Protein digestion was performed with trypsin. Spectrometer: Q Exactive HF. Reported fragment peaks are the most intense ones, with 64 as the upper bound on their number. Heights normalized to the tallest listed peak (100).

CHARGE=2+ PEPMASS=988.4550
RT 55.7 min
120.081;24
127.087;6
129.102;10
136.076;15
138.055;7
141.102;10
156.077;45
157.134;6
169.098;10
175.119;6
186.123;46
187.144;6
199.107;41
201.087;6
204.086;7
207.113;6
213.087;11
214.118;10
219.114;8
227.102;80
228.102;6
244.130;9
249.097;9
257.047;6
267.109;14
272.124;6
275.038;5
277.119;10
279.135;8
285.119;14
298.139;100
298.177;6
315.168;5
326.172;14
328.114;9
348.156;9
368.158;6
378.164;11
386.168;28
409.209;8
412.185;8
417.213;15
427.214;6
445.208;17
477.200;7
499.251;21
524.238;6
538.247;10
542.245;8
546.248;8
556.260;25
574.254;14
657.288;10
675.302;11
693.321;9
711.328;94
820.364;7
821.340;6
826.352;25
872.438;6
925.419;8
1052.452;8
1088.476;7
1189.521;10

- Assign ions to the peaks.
  y1 +H at 156.077, y2 +E at 285.119, y3 +T at 386.168, y4 +L at 499.251, y6 +PD at 711.328, y7 +D at 826.352, y8 +V at 925.419, y9 +Y at 1088.476, y10 +T at 1189.521, b2 +NV at 214.118, y2-H2O at 267.109, y3-H2O at 368.158, y6-H2O at 693.321, a2 at 186.123, internal PEA at 298.139, internal VPE at 326.172, internal DPD at 328.114, internal EAF at 348.156, internal FET at 378.164, internal PEAF at 445.208, internal EAFE at 477.200, internal PDLTE at 556.260, internal PEAFE at 574.254, Imm-F at 120.081, Imm-Y at 136.076

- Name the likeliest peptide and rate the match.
  * NVPEAFETYVDPDLTEH (high, 90%)

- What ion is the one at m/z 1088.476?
  The ion at m/z 1088.476 is y9, corresponding to the last 9 residues (YVDPDLTEH), charge 1+.

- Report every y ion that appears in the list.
  y1, y2, y3, y4, y6, y7, y8, y9 and y10.